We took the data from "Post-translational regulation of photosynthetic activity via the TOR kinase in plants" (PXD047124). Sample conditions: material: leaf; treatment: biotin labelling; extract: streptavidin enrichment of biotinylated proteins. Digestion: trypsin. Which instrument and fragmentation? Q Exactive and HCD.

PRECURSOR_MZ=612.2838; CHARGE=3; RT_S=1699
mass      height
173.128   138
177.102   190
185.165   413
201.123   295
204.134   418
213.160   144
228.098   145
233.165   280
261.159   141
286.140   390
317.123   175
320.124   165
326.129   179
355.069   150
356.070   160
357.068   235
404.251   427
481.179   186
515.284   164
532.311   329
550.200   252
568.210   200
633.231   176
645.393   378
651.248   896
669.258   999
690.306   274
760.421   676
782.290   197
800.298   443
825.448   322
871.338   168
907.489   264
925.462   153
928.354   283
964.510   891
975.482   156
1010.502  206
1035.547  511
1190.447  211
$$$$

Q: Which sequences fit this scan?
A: HGDNGSTMAGFDIQSIGK [99%]

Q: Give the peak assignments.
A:
mz,ion
204.134,y2
404.251,y4
532.311,y5
645.393,y6
760.421,y7
907.489,y8
964.510,y9
1035.547,y10
481.179,b5
568.210,b6
669.258,b7
800.298,b8
871.338,b9
928.354,b10
1190.447,b12
515.284,y5-NH3
550.200,b6-H2O
651.248,b7-H2O
326.129,b7-H2O++
782.290,b8-H2O
173.128,internal-SI-CO
201.123,internal-SI
320.124,internal-GFD